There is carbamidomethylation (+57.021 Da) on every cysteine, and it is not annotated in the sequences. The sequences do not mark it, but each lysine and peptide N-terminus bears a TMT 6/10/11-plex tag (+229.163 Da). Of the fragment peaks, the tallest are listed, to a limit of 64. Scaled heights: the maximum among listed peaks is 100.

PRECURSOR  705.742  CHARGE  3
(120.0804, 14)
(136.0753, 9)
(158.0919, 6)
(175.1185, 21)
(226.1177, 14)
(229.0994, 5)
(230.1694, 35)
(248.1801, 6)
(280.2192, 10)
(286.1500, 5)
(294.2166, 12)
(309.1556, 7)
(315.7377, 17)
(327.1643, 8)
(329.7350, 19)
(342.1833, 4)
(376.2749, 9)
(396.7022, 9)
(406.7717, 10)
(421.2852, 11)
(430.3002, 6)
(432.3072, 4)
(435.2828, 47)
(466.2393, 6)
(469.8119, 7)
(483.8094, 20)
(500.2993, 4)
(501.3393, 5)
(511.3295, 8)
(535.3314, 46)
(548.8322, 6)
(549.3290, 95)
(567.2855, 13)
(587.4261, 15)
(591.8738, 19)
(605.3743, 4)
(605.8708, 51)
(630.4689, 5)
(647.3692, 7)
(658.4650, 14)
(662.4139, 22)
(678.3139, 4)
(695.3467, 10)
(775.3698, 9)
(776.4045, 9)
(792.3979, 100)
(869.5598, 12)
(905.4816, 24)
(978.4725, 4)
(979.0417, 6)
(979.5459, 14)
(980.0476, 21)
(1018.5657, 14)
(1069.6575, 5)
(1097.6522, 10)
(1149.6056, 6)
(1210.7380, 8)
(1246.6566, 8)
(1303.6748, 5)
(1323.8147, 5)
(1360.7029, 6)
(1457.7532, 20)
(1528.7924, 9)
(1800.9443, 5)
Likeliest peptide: KAPGGPMLLPQTYGAR
Confidence: almost certain
Lower-ranked matches: n/a
Modified residues: only the fixed ones
Calculated mass: 2114.2076 Da
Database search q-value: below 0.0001
Source protein: Spliceosome associated factor 3, U4/U6 recycling protein (SART3, Q15020)
Precursor neutral mass: 2114.204 Da
Order not fixed by the main ion series: Y13-A15
Explained peaks:
175.1185 → y1
466.2393 → y4
567.2855 → y5
695.3467 → y6
792.3979 → y7
396.7022 → y7^2
905.4816 → y8
1018.5657 → y9
1149.6056 → y10
1246.6566 → y11
1303.6748 → y12
1360.7029 → y13
1457.7532 → y14
1528.7924 → y15
587.4261 → b1
294.2166 → b1^2
658.4650 → b2
329.7350 → b2^2
406.7717 → b4^2
869.5598 → b5
435.2828 → b5^2
483.8094 → b6^2
1097.6522 → b7
549.3290 → b7^2
1210.7380 → b8
605.8708 → b8^2
1323.8147 → b9
662.4139 → b9^2
158.0919 → y1-NH3
286.1500 → y3-NH3
678.3139 → y6-NH3
775.3698 → y7-NH3
630.4689 → a2
1069.6575 → a7
226.1177 → internal PQ
229.0994 → internal PM
309.1556 → internal PGGP
327.1643 → internal PQT
342.1833 → internal PML
136.0753 → imm(Y)
230.1694 → cleaved tag

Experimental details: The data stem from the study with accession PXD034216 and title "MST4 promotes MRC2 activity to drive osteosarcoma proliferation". The sample material stems from Homo sapiens. Experimental condition: strain: SaOS-2; material: osteosarcoma cells; tmt mix: MST4 overexpression and empty vector control, three replicates each. Enzyme used for proteolysis: trypsin. Instrument and fragmentation method: Orbitrap Fusion, HCD.